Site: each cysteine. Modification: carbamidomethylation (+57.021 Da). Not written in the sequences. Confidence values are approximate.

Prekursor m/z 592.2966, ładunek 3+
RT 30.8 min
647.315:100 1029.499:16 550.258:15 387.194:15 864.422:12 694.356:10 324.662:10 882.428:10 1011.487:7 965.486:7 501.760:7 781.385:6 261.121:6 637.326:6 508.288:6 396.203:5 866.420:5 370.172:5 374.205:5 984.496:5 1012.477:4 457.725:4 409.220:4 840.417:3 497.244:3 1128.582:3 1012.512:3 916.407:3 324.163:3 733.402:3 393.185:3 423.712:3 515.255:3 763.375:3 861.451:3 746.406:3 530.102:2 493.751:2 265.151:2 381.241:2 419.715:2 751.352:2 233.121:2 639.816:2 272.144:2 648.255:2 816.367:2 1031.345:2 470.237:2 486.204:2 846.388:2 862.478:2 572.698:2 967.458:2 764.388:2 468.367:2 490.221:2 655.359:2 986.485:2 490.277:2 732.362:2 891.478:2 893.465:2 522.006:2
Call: ITGHVEGSTFVPYPDR
P(correct): 99%
PTMs: none
Bonds covered: 10 of 15
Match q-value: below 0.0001
From protein: peptidoglycan lytic exotransglycosylase (CCNA_03856, A0A0H3CDC9)
Protein positions: 179-194
Organism: Caulobacter vibrioides
Neutral mass: 1773.868 Da
Order not shown by the fragments: I1-H4, P14-R16
Matched peaks: 324.163 (y5^2+), 370.172 (y3-NH3), 387.194 (y3), 409.220 (b4), 490.277 (b5-H2O), 508.288 (b5), 515.255 (b10^2+), 550.258 (y4), 637.326 (b6), 647.315 (y5), 694.356 (b7), 763.375 (b8-H2O), 781.385 (b8), 864.422 (b9-H2O), 882.428 (b9), 893.465 (y7), 1011.487 (b10-H2O), 1029.499 (b10), 1128.582 (b11)

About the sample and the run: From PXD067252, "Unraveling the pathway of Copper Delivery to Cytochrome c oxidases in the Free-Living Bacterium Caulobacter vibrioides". Species: Caulobacter vibrioides NA1000. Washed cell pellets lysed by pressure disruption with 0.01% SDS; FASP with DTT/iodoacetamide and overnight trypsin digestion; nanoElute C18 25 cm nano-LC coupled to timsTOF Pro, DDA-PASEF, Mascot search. Experimental condition: strain: NA1000; material: whole cells. The sample was digested using trypsin. Spectrometer: timsTOF Pro.